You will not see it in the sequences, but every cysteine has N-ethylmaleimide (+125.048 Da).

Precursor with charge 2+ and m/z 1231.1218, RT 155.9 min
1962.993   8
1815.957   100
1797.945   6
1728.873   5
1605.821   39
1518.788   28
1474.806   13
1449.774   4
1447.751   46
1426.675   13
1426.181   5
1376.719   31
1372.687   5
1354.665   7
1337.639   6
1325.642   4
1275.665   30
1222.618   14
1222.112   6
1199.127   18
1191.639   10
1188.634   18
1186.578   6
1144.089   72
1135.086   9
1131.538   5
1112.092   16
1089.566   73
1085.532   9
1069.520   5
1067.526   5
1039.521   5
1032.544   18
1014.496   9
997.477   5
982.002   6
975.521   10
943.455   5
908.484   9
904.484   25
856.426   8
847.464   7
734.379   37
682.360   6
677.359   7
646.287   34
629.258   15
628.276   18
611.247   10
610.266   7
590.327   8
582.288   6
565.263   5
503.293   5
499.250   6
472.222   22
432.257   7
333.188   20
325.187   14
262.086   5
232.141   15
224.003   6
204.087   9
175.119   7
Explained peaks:
175.119: y1 +R
232.141: y2 +G
333.188: y3 +T
432.257: y4 +V
503.293: y5 +A
590.327: y6 +S
677.359: y7 +S
734.379: y8 +G
847.464: y9 +I
904.484: y10 +G
975.521: y11 +A
1032.544: y12 +G
1089.566: y13 +G
1188.634: y14 +V
1275.665: y15 +S
1376.719: y16 +T
1447.751: y17 +A
1518.788: y18 +A
1605.821: y19 +S
1815.957: y21 +PL
908.484: y21^2+
1962.993: y22 +M[Oxidation]
982.002: y22^2+
1144.089: y25^2+ +PLN
499.250: b5
646.287: b6 +M[Oxidation]
856.426: b8 +PL
943.455: b9 +S
1014.496: b10 +A
1085.532: b11 +A
1186.578: b12 +T
1372.687: b14 +SV
1797.945: y21-18
1112.092: y25-64^2+
1135.086: y25-18^2+
582.288: b6-64
628.276: b6-18
629.258: b6-17
1067.526: b11-18
1354.665: b14-18
1199.127: precursor-64^2+
1222.112: precursor-18^2+
1222.618: precursor-17^2+
262.086: int. NM[Oxidation]
325.187: int. PLN
472.222: int. PLNM[Oxidation]
682.360: int. PLNM[Oxidation]PL
Sequences that fit: {"SSPLNM[Oxidation]PLSAATSVGGAGIGSSAVTGR": "high"}
Elemental formula: C101H173N31O38S
Theoretical neutral mass: 2460.2279 Da
Explained intensity: 88%
Protein: Breast carcinoma-amplified sequence 3 homolog (rudhira, Q8SY41)
Position in protein: 848-874
Protein's organism: Drosophila melanogaster
Precursor neutral mass: 2460.229 Da

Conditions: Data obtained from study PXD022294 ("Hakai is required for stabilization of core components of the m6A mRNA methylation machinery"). The sample was obtained from Drosophila melanogaster. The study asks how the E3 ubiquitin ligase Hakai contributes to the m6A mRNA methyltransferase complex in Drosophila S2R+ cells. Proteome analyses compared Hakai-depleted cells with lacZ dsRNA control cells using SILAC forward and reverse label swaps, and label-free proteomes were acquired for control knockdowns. Digestion protease: trypsin. Fragmentation: HCD; instrument: Q Exactive Plus.